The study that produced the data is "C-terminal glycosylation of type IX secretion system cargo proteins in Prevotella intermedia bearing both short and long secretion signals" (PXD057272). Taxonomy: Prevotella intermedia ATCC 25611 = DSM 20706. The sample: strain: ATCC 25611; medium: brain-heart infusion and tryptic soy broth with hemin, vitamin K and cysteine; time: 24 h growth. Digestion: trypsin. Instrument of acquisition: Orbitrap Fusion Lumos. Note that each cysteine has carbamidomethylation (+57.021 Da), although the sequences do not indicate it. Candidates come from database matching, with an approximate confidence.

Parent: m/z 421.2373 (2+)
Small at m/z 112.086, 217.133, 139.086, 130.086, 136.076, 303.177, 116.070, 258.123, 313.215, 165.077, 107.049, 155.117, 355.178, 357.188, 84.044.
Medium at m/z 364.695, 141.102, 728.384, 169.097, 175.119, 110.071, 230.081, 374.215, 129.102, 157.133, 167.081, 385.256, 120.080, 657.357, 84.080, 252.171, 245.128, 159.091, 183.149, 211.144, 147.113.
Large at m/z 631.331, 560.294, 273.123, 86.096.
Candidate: IPAWAQR (99%)
Modifications: none
Calculated monoisotopic mass: 840.4606 Da
Error: -0.7 ppm
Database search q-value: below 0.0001
Order taken from the database: none
Labelled peaks: 84.04 (immonium Q-NH3), 86.10 (immonium L/I), 112.09 (immonium R-NH3), 141.10 (int. PA-CO), 159.09 (immonium W), 169.10 (int. PA), 175.12 (y_1), 183.15 (a_2), 211.14 (b_2), 258.12 (int. AW), 303.18 (y_2), 355.18 (int. PAW), 357.19 (y_3-NH3), 364.70 (y_6++), 374.22 (y_3), 560.29 (y_4), 631.33 (y_5), 728.38 (y_6)